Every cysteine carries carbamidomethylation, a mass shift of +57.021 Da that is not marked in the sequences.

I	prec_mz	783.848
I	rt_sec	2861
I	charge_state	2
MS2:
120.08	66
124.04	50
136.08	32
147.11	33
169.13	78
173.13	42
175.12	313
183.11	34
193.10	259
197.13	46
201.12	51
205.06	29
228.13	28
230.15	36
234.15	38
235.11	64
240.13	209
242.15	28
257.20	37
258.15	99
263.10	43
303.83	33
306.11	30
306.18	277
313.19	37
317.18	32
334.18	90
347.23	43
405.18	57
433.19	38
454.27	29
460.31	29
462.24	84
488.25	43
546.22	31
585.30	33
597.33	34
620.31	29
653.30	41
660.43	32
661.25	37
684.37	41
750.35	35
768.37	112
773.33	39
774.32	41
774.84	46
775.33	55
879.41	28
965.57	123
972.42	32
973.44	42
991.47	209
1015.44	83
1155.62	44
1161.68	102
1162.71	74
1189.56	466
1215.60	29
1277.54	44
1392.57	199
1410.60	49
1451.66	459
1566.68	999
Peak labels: none
What it could be: not identified

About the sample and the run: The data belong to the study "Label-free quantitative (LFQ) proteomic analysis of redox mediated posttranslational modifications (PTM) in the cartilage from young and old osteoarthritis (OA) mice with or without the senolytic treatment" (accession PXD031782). The origin of the sample is Mus musculus. Conditions of this sample: strain: C57BL/6; material: knee joint cartilage; health: osteoarthritis (anterior cruciate ligament transection). Digested with trypsin. Acquired on Q Exactive HF.